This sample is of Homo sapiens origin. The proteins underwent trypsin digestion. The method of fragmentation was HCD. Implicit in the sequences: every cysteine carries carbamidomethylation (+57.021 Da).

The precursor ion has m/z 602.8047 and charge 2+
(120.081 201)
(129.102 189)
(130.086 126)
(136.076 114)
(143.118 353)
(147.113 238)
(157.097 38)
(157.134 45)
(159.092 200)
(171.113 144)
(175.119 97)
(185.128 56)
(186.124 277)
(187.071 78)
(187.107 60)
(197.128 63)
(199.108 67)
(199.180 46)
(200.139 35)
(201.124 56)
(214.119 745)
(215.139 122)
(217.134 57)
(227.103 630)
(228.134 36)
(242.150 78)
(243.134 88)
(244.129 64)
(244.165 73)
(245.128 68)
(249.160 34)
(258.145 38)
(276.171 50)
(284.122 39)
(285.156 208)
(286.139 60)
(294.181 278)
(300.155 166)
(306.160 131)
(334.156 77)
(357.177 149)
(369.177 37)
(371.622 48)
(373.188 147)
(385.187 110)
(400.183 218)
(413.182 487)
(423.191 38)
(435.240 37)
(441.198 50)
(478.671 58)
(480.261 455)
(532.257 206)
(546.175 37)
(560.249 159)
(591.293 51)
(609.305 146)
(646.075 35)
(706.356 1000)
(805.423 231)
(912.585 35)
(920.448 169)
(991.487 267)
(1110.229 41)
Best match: [Carbamyl]-GIADVPEWFK - 99%
Modifications: carbamylation on the N-terminus
Chemical formula: C57H81N13O16
Calculated mass: 1203.5924 Da
Share of listed intensity explained: 73%
Cleavages seen: 8 of 9
Organism: Homo sapiens
Observed mass: 1203.595 Da
Order taken from the database: G1-I2
Assigned peaks:
mz,ion
706.356,y5
214.119,b2
227.103,int. PE
413.182,int. PEW
480.261,y3
294.181,y2
186.124,a2
991.487,y8
147.113,y1
805.423,y6
400.183,b4
285.156,b3
120.081,imm F
159.092,imm W
129.102,y1-H2O
920.448,y7
300.155,int. IAD
560.249,int. PEWF
609.305,y4
306.160,int. WF-CO
130.086,y1-NH3
187.071,int. AD
334.156,int. WF
199.108,int. PE-CO
197.128,int. VP
286.139,int. ADV
185.128,int. IA
591.293,y4-H2O
276.171,y2-H2O
441.198,int. DVPE
157.134,int. IA-CO